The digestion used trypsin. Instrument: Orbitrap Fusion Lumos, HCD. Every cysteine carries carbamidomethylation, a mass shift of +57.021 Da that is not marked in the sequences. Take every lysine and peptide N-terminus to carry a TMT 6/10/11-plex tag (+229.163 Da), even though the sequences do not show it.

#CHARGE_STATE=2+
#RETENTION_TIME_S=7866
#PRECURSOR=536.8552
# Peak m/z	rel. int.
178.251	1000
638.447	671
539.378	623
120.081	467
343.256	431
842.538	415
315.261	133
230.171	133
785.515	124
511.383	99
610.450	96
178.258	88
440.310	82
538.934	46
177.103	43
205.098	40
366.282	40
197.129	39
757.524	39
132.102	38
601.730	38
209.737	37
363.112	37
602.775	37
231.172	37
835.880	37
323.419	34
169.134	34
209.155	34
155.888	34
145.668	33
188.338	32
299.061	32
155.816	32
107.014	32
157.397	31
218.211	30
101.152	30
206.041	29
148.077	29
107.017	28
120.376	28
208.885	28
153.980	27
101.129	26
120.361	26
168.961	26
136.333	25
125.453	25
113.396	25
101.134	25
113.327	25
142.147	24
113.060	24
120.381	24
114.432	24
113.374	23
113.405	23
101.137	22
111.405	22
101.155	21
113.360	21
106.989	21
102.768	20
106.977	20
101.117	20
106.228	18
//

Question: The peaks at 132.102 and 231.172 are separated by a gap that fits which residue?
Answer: The spacing comes out at 99.070. That corresponds to valine (V), residue mass 99.068.

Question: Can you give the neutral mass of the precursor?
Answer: (m/z − 1.00728) × 2 = 1071.696 Da.

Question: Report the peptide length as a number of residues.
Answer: Length: 8 residues.

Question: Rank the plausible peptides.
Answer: LPVVFGVL 99%

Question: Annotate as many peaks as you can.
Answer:
  132.10 y1
  231.17 y2
  343.26 b1
  440.31 b2
  539.38 b3
  638.45 b4
  785.52 b5
  842.54 b6
  315.26 a1
  511.38 a3
  610.45 a4
  757.52 a5
  169.13 internal PV-CO
  177.10 internal FG-CO
  197.13 internal PV
  205.10 internal FG
  120.08 F immonium
  230.17 whole tag

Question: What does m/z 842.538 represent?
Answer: The peak at m/z 842.538 comes from b6, that is, the first 6 residues (LPVVFG), charge 1+.

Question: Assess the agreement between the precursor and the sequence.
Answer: With a calculated m/z of 536.8520, the error comes to +5.9 ppm.